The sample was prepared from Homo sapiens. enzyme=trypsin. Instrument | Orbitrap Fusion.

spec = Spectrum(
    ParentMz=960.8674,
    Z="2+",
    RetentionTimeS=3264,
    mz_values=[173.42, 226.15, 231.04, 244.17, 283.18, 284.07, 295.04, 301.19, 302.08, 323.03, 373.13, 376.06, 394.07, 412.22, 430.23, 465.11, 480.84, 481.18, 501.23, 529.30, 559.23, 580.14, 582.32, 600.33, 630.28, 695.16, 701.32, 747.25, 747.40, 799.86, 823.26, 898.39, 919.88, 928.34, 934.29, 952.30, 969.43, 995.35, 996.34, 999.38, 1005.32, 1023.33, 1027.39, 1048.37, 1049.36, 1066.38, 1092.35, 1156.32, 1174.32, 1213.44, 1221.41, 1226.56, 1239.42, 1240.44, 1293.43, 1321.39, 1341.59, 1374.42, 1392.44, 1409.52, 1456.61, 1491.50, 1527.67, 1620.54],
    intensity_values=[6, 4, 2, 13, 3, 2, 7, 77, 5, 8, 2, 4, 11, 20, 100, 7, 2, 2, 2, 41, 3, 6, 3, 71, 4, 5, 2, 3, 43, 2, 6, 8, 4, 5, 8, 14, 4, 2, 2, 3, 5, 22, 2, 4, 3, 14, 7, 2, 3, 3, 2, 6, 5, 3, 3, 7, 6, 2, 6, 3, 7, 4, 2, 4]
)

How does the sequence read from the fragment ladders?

Taking the precursor at m/z 960.8674 with its charge of 2+, we get a neutral mass of 1919.720 Da.

For the y series, read from the C-terminus and start from water plus a proton (19.018):
y2 244.17: +225.15 = a gap that fits K + P (order open)
y3 301.19: +57.02 = G
y4 430.23: +129.04 = E
y5 529.30: +99.07 = V
y6 600.33: +71.03 = A
y7 747.40: +147.07 = F
y8 898.39: +150.99 = C(+47.98)
y9 969.43: +71.04 = A
y11 1226.56: +257.13 = a gap that fits A + W, or E + K, or R + T (order open)
y12 1341.59: +115.03 = D
y13 1456.61: +115.02 = D
y14 1527.67: +71.06 = A
End of the y ladder to MH+: 393.06 = an open gap

b ladder (N-terminus first), start = proton (1.007):
b2 323.03: +322.02 = possibly C(+58.01) + C(+58.01)
b3 394.07: +71.04 = A
b4 465.11: +71.04 = A
b5 580.14: +115.03 = D
b6 695.16: +115.02 = D
b7 823.26: +128.10 = K
b8 952.30: +129.04 = E
b9 1023.33: +71.03 = A
b10 1174.32: +150.99 = C(+47.98)
b11 1321.39: +147.07 = F
b12 1392.44: +71.05 = A
b13 1491.50: +99.06 = V
b14 1620.54: +129.04 = E
The whole peptide (MH+ - H2O) lies 282.18 above the last b ion, matching an open gap

Combined: (322.02 Da)AADDKEAC[Trioxidation]FAVEG(225.15 Da). These steps give only the mass of each gap.

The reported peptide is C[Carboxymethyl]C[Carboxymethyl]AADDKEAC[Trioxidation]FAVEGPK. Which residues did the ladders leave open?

322.02: C[Carboxymethyl]C[Carboxymethyl], 322.029 by calculation
225.15: PK, 225.148 by calculation
Its calculated mass is 1919.722 Da, and the precursor gives 1919.720.

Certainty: 0.90
Assigned peaks: 226.15 = y2-H2O, 244.17 = y2, 283.18 = y3-H2O, 295.04 = a2, 301.19 = y3, 323.03 = b2, 373.13 = int AADD, 376.06 = b3-H2O, 394.07 = b3, 412.22 = y4-H2O, 430.23 = y4, 465.11 = b4, 529.30 = y5, 580.14 = b5, 582.32 = y6-H2O, 600.33 = y6, 695.16 = b6, 747.40 = y7, 799.86 = y15^2, 823.26 = b7, 898.39 = y8, 934.29 = b8-H2O, 952.30 = b8, 969.43 = y9, 1005.32 = b9-H2O, 1023.33 = b9, 1156.32 = b10-H2O, 1174.32 = b10, 1226.56 = y11, 1321.39 = b11, 1341.59 = y12, 1374.42 = b12-H2O, 1392.44 = b12, 1456.61 = y13, 1491.50 = b13, 1527.67 = y14, 1620.54 = b14